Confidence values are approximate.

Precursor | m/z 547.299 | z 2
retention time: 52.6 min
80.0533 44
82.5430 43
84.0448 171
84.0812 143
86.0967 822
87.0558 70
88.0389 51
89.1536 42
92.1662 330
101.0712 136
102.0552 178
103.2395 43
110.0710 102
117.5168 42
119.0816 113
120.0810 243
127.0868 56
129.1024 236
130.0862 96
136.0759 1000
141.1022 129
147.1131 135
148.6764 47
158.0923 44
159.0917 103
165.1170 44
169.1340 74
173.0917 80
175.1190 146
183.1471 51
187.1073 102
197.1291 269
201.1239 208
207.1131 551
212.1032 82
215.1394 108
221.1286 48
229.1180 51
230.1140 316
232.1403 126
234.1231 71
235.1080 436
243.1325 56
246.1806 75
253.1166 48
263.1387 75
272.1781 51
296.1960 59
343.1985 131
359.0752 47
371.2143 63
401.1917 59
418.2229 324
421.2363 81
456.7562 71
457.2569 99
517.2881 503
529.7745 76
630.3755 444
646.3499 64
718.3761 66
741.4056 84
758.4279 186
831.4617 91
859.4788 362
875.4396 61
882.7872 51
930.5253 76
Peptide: YATQLVWGR
Probability: 99%
Also possible: none in contention
Modified residues: none; Chemical formula: C51H76N14O13; Intensity explained: 60%; Cleavages seen: 7 of 8; Precursor neutral mass: 1092.583 Da
Fragment ions:
  136.0759 imm(Y)
  86.0967 imm(L/I)
  207.1131 a2
  517.2881 y4
  630.3755 y5
  235.1080 b2
  859.4788 y7
  418.2229 y3
  230.1140 internal TQ
  758.4279 y6
  84.0448 imm(Q-NH3)
  175.1190 y1
  101.0712 imm(Q)
  343.1985 internal TQL
  232.1403 y2
  159.0917 imm(W)
  741.4056 y6-NH3
  212.1032 internal TQ-H2O
  421.2363 y7-H2O++
  173.0917 internal AT
  456.7562 y8-H2O++
  401.1917 y3-NH3
  158.0923 y1-NH3

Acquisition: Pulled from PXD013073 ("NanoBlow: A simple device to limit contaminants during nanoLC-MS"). The specimen is from Mus musculus. The study tests a simple gas-curtain device (NanoBlow) that keeps contaminant ions out of the mass spectrometer inlet during nanoLC-MS. A mouse brain tryptic digest was injected repeatedly at two peptide loads to follow contaminant build-up and peptide identifications over many injections. Recorded for this sample: material: brain tryptic digest; dose: 100 ng peptide injected. The protease here was trypsin. Instrument used: Q Exactive. Fragmentation used: HCD.